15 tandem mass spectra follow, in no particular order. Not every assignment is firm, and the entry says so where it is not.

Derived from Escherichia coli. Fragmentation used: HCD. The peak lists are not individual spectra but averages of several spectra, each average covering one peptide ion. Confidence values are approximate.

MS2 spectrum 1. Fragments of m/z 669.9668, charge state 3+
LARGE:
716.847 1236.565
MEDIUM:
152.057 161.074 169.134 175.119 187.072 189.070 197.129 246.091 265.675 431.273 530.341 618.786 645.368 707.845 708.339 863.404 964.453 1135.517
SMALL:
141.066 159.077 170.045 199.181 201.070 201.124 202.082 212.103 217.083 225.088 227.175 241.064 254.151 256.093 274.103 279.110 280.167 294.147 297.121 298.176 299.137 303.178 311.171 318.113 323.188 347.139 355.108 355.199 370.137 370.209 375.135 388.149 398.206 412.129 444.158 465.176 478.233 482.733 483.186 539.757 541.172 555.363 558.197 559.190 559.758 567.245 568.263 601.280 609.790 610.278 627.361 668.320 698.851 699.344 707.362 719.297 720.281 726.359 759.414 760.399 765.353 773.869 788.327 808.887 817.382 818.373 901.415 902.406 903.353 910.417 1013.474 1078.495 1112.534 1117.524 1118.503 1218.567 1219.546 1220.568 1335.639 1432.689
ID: MGESNPVTGNTC(cam)DN(deam)VKQR
P(correct): 95%
Chemical formula: C78H130N26O32S2
Bonds covered: 9 of 17
Source protein: Outer membrane protein A (ompA, P0A910)
Order not shown by the fragments: M1-G2, S4-G9, N10-C12
Peak identities:
y1: 175.119
y2: 303.178
y3: 431.273
y4: 530.341
y4^2+: 265.675
y5: 645.368
y5^2+: 323.188
y6: 760.399
y9: 1135.517
y9^2+: 568.263
y16^2+: 910.417
b2: 189.070
b3: 318.113
y16-18^2+: 901.415
a2: 161.074
GES-18 internal: 256.093
GES internal: 274.103
PVT-18 internal: 280.167
PVT internal: 298.176
SNP internal: 299.137
NPV internal: 311.171
PVTG internal: 355.199
GESN internal: 388.149
SNPV internal: 398.206

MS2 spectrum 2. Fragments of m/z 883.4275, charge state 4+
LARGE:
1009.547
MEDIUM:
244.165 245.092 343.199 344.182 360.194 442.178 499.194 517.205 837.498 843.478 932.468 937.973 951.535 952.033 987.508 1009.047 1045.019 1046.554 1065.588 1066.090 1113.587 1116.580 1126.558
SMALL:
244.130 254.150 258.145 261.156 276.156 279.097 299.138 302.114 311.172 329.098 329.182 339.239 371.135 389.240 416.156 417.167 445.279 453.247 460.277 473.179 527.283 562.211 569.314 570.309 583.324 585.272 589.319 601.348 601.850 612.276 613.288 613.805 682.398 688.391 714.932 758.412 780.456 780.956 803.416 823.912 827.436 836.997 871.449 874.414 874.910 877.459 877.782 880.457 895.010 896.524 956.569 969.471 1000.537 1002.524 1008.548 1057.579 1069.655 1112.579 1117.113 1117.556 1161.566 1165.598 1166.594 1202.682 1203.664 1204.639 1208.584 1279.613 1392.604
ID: MAIGPVIDN(deam)GFYYDVDLDRTLTQEDVEALEK
P(correct): 99%
Chemical formula: C156H240N36O55S
Bonds covered: 17 of 30
Source protein: Threonine--tRNA ligase (thrS, P0A8M3)
Order not shown by the fragments: M1-V6, D8-G10, F11-Y12, D18-L21, T22-Q23, E30-K31
Peak identities:
y2: 276.156
y3: 389.240
y4: 460.277
y5: 589.319
y6: 688.391
y7: 803.416
y8: 932.468
y10: 1161.566
y14^2+: 823.912
y15^2+: 880.457
y16^2+: 937.973
y17^2+: 987.508
y18^2+: 1045.019
y19^2+: 1126.558
b6: 569.314
b7: 682.398
b10: 969.471
b12: 1279.613
y2-18: 258.145
y15-18^2+: 871.449
y19-18^2+: 1117.556
GPV internal: 254.150
LTQ internal: 343.199
b6 iso1: 570.309

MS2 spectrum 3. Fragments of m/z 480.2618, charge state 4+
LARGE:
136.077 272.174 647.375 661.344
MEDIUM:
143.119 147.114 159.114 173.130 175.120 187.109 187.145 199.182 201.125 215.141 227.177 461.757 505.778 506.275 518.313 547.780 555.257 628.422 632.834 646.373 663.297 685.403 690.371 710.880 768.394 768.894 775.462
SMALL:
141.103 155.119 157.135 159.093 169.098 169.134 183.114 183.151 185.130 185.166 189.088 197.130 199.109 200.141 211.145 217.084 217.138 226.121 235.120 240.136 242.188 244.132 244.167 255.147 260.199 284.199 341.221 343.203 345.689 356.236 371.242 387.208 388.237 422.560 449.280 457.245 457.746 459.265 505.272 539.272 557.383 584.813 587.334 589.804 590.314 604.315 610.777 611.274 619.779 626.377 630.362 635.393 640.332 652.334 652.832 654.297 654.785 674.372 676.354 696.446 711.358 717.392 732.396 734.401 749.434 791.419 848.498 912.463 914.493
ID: LLGVDVGGIGDAHGRTPGAR
P(correct): 99%
Chemical formula: C81H136N28O26
Bonds covered: 9 of 19
Source protein: Nitrite reductase (NADH) large subunit (nirB, P08201)
Order not shown by the fragments: G8-I9, G10-D11, A12-A19
Peak identities:
y1: 175.120
y9^2+: 461.757
y11^2+: 547.780
y13^2+: 632.834
y14^2+: 661.344
y15^2+: 710.880
y16^2+: 768.394
b2: 227.177
b3: 284.199
y11-17^2+: 539.272
y14-18^2+: 652.334
y14-17^2+: 652.832
a2: 199.182
PGA internal: 226.121
y16^2+ iso1: 768.894

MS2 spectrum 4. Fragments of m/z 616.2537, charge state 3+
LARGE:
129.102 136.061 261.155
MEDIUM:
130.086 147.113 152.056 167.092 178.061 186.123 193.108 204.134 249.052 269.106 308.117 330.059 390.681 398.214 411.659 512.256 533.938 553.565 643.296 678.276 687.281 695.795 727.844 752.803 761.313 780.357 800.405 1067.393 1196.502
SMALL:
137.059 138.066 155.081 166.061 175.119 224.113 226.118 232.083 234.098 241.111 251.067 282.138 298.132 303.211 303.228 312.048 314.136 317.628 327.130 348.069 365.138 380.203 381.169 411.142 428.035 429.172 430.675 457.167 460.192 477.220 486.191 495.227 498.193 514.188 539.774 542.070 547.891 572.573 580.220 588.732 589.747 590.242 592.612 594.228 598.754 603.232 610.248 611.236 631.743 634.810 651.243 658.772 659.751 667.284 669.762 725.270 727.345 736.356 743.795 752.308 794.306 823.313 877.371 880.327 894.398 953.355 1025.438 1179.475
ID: MGHMGHGNMNHMNHGGK
P(correct): 99%
Chemical formula: C72H111N29O21S4
Bonds covered: 15 of 16
Source protein: Multicopper oxidase CueO (cueO, P36649)
Order not shown by the fragments: G7-N8
Peak identities:
y1: 147.113
y2: 204.134
y3: 261.155
y4: 398.214
y5: 512.256
y6: 643.296
y7: 780.357
y7^2+: 390.681
y8: 894.398
y9: 1025.438
y11: 1196.502
y11^2+: 598.754
y12^2+: 667.284
y13^2+: 695.795
y14^2+: 761.313
y15^3+: 553.565
y16^3+: 572.573
b4: 457.167
b5: 514.188
b6: 651.243
b8^2+: 411.659
b9: 953.355
b10: 1067.393
b13^2+: 725.270
y1-18: 129.102
y1-17: 130.086
y2-18: 186.123
y4-18: 380.203
y5-17: 495.227
y8-17: 877.371
y11-17: 1179.475
y11-17^2+: 590.242
y12-17^2+: 658.772
y13-17^2+: 687.281
y14-17^2+: 752.803
b3-18: 308.117
a3: 298.132
a4: 429.172
a5: 486.191
precursor-18^3+: 610.248
HM-28 internal: 241.111
HM internal: 269.106

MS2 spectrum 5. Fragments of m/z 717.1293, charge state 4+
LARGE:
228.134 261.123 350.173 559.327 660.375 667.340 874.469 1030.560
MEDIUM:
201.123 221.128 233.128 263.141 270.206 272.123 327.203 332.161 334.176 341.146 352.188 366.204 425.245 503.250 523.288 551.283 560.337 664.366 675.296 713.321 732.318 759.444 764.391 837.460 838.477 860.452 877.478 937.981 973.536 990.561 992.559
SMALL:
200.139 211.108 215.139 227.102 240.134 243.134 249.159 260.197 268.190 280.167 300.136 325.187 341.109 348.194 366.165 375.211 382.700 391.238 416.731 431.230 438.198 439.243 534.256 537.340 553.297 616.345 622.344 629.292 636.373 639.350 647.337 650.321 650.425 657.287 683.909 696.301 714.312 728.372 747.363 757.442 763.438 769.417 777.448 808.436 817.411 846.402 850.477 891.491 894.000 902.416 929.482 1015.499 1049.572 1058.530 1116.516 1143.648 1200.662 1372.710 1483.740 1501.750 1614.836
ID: LNVPEN(deam)PIIPYIEGDGIGVDVTPAMLK
P(correct): 99%
Chemical formula: C130H209N29O41S
Bonds covered: 17 of 26
Source protein: Isocitrate dehydrogenase [NADP] (icd, P08200)
Order not shown by the fragments: L1-N2, P4-E5, N6-I9, P10-Y11, G14-D15, P23-A24, L26-K27
Peak identities:
y2: 260.197
y3: 391.238
y5: 559.327
y5^2+: 280.167
y6: 660.375
y7: 759.444
y8: 874.469
y9: 973.536
y10: 1030.560
y11: 1143.648
y12: 1200.662
y14: 1372.710
y15: 1501.750
y16: 1614.836
y18^2+: 937.981
b2: 228.134
b3: 327.203
b5: 553.297
y15-18: 1483.740
b2-17: 211.108
b6-18: 650.321
b7-18: 747.363
b8-18: 860.452
a2: 200.139
GVD internal: 272.123
PAM internal: 300.136
PYIE internal: 503.250
PYIEGD internal: 675.296
y5 iso1: 560.337

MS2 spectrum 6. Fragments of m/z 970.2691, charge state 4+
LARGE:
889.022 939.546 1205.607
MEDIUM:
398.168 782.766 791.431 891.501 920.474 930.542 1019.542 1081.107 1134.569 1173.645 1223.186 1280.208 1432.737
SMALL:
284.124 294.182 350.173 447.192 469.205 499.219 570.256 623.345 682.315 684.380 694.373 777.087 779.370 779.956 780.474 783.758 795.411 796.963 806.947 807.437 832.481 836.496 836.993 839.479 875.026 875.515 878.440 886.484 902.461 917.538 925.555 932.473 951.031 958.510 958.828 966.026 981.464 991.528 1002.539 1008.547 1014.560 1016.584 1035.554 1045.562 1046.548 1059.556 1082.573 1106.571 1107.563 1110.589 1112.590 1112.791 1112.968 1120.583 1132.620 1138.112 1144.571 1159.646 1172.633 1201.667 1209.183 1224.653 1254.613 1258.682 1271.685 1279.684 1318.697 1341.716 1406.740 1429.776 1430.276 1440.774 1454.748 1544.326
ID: LVNERPATTLRDLLAITPGENAVN(deam)IADVEPASELFK
P(correct): 95%
Chemical formula: C171H281N45O57
Bonds covered: 17 of 35
Source protein: Glutamate synthase [NADPH] large chain (gltB, P09831)
Order not shown by the fragments: L1-L14, P18-G19, N21-A22, S32-L34, F35-K36
Peak identities:
y2: 294.182
y5: 623.345
y6: 694.373
y7: 791.431
y8: 920.474
y9: 1019.542
y10: 1134.569
y11: 1205.607
y12: 1318.697
b14^2+: 796.963
b15^2+: 832.481
b16^2+: 889.022
b17^2+: 939.546
b19^2+: 1016.584
b20^2+: 1081.107
b22^2+: 1173.645
b22^3+: 782.766
b23^2+: 1223.186
b27^2+: 1430.276
b29^2+: 1544.326
y8-18: 902.461
b17-18^2+: 930.542
b24-18^2+: 1271.685
PGE internal: 284.124
PGEN internal: 398.168
PGENA internal: 469.205

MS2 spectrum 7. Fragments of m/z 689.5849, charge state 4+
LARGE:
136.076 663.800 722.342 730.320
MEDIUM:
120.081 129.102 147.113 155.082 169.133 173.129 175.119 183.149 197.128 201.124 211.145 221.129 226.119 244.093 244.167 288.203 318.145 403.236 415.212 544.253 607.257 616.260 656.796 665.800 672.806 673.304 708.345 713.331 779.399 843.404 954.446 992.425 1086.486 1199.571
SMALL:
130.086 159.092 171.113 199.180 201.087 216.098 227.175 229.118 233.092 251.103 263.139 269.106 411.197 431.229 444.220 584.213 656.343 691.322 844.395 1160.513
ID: LPGYLGNC(cam)HSSGTVILDQLGEEHMK
P(correct): 99%
Chemical formula: C118H187N33O39S2
Bonds covered: 12 of 24
Source protein: Phosphopentomutase (deoB, P0A6K6)
Order not shown by the fragments: L1-P2, G3-Y4, L5-T13, D17-Q18, H23-M24
Peak identities:
y1: 147.113
y3: 415.212
y4: 544.253
y5: 673.304
y6: 730.320
y7: 843.404
y9: 1086.486
y10: 1199.571
b2: 211.145
b4: 431.229
b13^2+: 672.806
b14^2+: 722.342
y1-18: 129.102
y1-17: 130.086
y8-17: 954.446
b13-18^2+: 663.800
b14-18^2+: 713.331
a2: 183.149
a4: 403.236
PG internal: 155.082
LG internal: 171.113
TV-28 internal: 173.129
IL-28 internal: 199.180
TV internal: 201.124
DQ-28 internal: 216.098
IL internal: 227.175
LD internal: 229.118
DQ internal: 244.093
HM internal: 269.106
PGY internal: 318.145
Imm-Y: 136.076
y7 iso1: 844.395

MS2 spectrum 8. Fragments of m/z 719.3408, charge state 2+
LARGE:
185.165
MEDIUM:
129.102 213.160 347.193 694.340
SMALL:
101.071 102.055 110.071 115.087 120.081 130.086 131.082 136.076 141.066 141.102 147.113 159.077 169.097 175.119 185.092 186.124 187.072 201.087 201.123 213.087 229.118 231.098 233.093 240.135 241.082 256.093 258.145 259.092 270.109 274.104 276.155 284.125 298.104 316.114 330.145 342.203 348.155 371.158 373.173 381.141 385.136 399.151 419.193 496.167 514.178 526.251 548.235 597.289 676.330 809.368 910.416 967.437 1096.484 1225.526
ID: LVEEGTDPAY(ox)AEK
P(correct): 99%
Chemical formula: C62H96N14O25
Bonds covered: 11 of 12
Source protein: Ketol-acid reductoisomerase (NADP(+)) (ilvC, P05793)
Order not shown by the fragments: L1-V2
Peak identities:
y1: 147.113
y2: 276.155
y3: 347.193
y4: 526.251
y5: 597.289
y6: 694.340
y7: 809.368
y8: 910.416
y9: 967.437
y10: 1096.484
y11: 1225.526
b2: 213.160
b3: 342.203
y1-18: 129.102
y1-17: 130.086
y2-18: 258.145
y6-18: 676.330
a2: 185.165
GT-28 internal: 131.082
GT-18 internal: 141.066
PA-28 internal: 141.102
GT internal: 159.077
PA internal: 169.097
DP-28 internal: 185.092
EG internal: 187.072
AE internal: 201.087
VE-28 internal: 201.123
DP internal: 213.087
VE internal: 229.118
EE-28 internal: 231.098
EE-18 internal: 241.082
GTD-18 internal: 256.093
EE internal: 259.092
GTD internal: 274.104
DPA internal: 284.125
EEG-18 internal: 298.104
EEG internal: 316.114
PAY(ox) internal: 348.155
GTDP internal: 371.158
PAY(ox)A internal: 419.193
PAY(ox)AE internal: 548.235
Imm-E: 102.055
Imm-Y: 136.076

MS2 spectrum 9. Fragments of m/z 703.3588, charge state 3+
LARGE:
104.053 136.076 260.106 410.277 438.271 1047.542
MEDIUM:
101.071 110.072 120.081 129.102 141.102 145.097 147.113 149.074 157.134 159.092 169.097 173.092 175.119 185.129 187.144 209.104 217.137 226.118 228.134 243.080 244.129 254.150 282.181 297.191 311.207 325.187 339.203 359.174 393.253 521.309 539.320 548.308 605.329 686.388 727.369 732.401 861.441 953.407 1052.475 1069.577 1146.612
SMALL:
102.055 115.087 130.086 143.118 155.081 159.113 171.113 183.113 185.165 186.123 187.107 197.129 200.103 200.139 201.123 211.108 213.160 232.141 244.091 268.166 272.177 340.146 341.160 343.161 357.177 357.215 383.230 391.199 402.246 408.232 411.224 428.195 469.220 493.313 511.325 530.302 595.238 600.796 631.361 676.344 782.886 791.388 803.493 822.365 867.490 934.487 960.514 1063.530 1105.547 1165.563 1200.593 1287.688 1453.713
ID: LNEVAQPGVHETLDELTSR
P(correct): 90%
Chemical formula: C89H146N26O33
Bonds covered: 9 of 18
Order not shown by the fragments: L1-N2, V4-A5, P7-V9, T12-D14, E15-S18
Peak identities:
y1: 175.119
y5: 605.329
y8: 934.487
y9: 1063.530
y10: 1200.593
y10^2+: 600.796
y13: 1453.713
y13^2+: 727.369
y14^2+: 791.388
b2: 228.134
b3: 357.177
y14-17^2+: 782.886
b2-17: 211.108
b3-17: 340.146
a2: 200.139
Imm-Q: 101.071
Imm-E: 102.055
Imm-H: 110.072

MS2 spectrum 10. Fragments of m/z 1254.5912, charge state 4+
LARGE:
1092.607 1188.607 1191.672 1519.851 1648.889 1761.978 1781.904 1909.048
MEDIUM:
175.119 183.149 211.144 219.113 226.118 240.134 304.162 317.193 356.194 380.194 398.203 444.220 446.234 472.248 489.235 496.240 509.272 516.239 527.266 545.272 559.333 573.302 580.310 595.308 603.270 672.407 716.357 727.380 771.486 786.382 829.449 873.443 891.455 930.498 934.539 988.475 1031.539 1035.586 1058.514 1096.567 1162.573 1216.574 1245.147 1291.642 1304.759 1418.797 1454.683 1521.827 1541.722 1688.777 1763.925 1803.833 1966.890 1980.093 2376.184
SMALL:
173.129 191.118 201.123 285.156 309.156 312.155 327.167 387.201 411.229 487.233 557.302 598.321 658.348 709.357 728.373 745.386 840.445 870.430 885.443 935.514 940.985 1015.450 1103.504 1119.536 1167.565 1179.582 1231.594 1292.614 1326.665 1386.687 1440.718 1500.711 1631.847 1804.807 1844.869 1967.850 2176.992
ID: LNHNETLSYPNTYDQTLYASVEQAFN(deam)MGAVAVGATIYFGSEESRR
P(correct): 60%
Peak identities:
y1: 175.119
y5^3+: 226.118
y20^2+: 1058.514
y22^2+: 1167.565
y23^2+: 1231.594

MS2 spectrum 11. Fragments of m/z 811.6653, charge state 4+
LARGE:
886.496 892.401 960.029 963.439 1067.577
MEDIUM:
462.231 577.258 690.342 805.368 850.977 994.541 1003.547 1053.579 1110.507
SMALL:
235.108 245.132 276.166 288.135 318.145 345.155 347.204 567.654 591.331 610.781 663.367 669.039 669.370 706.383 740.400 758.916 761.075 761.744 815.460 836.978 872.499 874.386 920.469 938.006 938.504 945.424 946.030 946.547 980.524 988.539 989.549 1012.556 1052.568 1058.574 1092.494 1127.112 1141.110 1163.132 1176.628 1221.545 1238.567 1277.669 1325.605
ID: LSGGIRTALAQYRELAAFSQFASDLDDATR
P(correct): 99%
Chemical formula: C141H223N41O47
Bonds covered: 15 of 29
Source protein: ATP synthase subunit alpha (atpA, P0ABB0)
Order not shown by the fragments: L1-E14, T29-R30
Peak identities:
y2: 276.166
y3: 347.204
y4: 462.231
y5: 577.258
y6: 690.342
y7: 805.368
y8: 892.401
y9: 963.439
y10: 1110.507
y11: 1238.567
y12: 1325.605
b14^2+: 758.916
b15^2+: 815.460
b16^2+: 850.977
b16^3+: 567.654
b17^2+: 886.496
b17^3+: 591.331
b18^2+: 960.029
b19^2+: 1003.547
b19^3+: 669.370
b20^2+: 1067.577
b21^2+: 1141.110
b21^3+: 761.075
b22^2+: 1176.628
b24^2+: 1277.669
y8-18: 874.386
y9-18: 945.424
y10-18: 1092.494
y11-17: 1221.545
y11-18^2+: 610.781
b19-18^2+: 994.541
b20-18^2+: 1058.574
FS internal: 235.108

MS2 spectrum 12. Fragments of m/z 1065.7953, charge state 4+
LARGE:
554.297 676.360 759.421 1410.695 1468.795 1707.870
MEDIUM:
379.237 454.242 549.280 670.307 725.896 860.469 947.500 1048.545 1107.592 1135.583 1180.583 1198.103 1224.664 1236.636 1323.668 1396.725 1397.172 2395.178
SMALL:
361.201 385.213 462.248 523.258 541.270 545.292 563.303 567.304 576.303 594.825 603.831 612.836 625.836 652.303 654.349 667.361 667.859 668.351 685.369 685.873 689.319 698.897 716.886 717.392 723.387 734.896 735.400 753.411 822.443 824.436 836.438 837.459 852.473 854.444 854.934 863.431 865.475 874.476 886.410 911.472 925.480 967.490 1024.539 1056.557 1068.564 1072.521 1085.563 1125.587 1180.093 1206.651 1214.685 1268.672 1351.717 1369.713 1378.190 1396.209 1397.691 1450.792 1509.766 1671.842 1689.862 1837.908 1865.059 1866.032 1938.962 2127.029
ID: MLPNN(deam)KPTATTVTVPVTVPTASTTEPTVSSTSTSTPISTWR
P(correct): 50%
Other possibilities: MLPN(deam)NKPTATTVTVPVTVPTASTTEPTVSSTSTSTPISTWR (prob. 40%)
The peaks do not settle the modification site.
Peak identities, taking the likeliest candidate:
y2: 361.201
y3: 462.248
y4: 549.280
y6: 759.421
y7: 860.469
y8: 947.500
y9: 1048.545
y10: 1135.583
y11: 1236.636
y12: 1323.668
y13: 1410.695
y14: 1509.766
y16: 1707.870
y16^2+: 854.444
y23: 2395.178
y23^2+: 1198.103
y27^2+: 1396.209
b14^2+: 735.400
b18: 1866.032
y16-18: 1689.862
b16-18^2+: 824.436
b25-17^2+: 1268.672
PTVS internal: 385.213
y16^2+ iso1: 854.934
y27^2+ iso1: 1396.725

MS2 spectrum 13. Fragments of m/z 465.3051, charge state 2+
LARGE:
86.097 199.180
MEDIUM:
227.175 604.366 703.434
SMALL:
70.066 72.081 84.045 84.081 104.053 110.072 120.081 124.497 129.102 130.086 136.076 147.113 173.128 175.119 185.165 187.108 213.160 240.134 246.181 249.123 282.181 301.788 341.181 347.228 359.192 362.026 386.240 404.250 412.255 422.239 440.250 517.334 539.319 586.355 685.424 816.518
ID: LLVSLGTVK
P(correct): 99%
Chemical formula: C43H80N10O12
Bonds covered: 8 of 8
Order not shown by the fragments: none
Peak identities:
y1: 147.113
y2: 246.181
y3: 347.228
y4: 404.250
y5: 517.334
y6: 604.366
y7: 703.434
y8: 816.518
b2: 227.175
y1-18: 129.102
y1-17: 130.086
y4-18: 386.240
y6-18: 586.355
y7-18: 685.424
a2: 199.180
LV-28 internal: 185.165
VS internal: 187.108
LV internal: 213.160
SLGT internal: 359.192
Imm-V: 72.081
Imm-K-17: 84.081
Imm-L/I: 86.097

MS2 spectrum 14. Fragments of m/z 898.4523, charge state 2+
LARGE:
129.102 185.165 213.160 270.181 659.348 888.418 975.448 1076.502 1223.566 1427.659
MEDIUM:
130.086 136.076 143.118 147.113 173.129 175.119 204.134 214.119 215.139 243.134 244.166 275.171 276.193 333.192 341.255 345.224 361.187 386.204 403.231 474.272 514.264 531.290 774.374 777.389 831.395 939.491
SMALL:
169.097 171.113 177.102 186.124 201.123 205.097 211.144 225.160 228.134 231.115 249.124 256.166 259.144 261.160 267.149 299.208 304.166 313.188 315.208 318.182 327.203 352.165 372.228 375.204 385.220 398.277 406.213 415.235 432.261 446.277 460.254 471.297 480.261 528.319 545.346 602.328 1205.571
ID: LVGVGFFTSGGN(deam)GAQQAGK
P(correct): 99%
Chemical formula: C79H122N22O26
Bonds covered: 16 of 18
Source protein: Autoinducer 2-binding protein LsrB (lsrB, P76142)
Order not shown by the fragments: L1-V2, G5-F6
Peak identities:
y1: 147.113
y2: 204.134
y3: 275.171
y4: 403.231
y5: 531.290
y6: 602.328
y7: 659.348
y8: 774.374
y9: 831.395
y10: 888.418
y11: 975.448
y12: 1076.502
y13: 1223.566
y15: 1427.659
b2: 213.160
b3: 270.181
y1-18: 129.102
y1-17: 130.086
y2-18: 186.124
y4-18: 385.220
y4-17: 386.204
y5-17: 514.264
a2: 185.165
GF-28 internal: 177.102
GF internal: 205.097
GVG internal: 214.119
FT-18 internal: 231.115
FT internal: 249.124
VGV internal: 256.166
VGF internal: 304.166
VGVG internal: 313.188
GFF internal: 352.165
GVGF internal: 361.187

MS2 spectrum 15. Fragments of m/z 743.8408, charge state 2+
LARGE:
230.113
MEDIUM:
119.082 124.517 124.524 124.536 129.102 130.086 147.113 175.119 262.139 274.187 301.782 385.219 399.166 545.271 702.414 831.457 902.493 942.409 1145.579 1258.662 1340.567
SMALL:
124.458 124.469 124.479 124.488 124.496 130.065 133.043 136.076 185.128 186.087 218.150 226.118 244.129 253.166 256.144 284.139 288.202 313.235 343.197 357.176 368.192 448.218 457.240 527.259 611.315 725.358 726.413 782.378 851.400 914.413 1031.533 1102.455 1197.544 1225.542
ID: LRDPENGC(cam)PWDK
P(correct): 99%
Chemical formula: C63H95N19O21S
Bonds covered: 8 of 11
Source protein: Nucleoside triphosphate pyrophosphohydrolase (mazG, P0AEY3)
Order not shown by the fragments: L1-D3, P4-E5
Peak identities:
y1: 147.113
y2: 262.139
y3: 448.218
y4: 545.271
y9: 1102.455
b3: 385.219
b5: 611.315
b6: 725.358
b7: 782.378
b8: 942.409
b10: 1225.542
b11: 1340.567
y1-18: 129.102
y1-17: 130.086
y2-18: 244.129
y4-18: 527.259
b2-17: 253.166
b3-17: 368.192
a8: 914.413
a10: 1197.544
PWD internal: 399.166
Imm-C(cam): 133.043